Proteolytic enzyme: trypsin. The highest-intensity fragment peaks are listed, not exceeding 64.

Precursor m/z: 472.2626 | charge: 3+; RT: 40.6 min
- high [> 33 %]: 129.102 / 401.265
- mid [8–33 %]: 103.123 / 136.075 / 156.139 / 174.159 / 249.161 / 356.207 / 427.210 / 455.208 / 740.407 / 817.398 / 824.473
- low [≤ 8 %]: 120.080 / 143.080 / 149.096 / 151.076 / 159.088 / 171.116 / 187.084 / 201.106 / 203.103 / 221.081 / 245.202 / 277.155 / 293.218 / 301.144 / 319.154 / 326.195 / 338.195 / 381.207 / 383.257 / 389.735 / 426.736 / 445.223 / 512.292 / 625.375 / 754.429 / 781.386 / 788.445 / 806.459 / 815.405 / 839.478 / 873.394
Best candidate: IYIGEVDISHIR (0.80)
Fragment annotation: 136.075 -> Imm-Y; 249.161 -> a2; 740.407 -> y6; 625.375 -> y5; 512.292 -> y4; 839.478 -> y7; 277.155 -> b2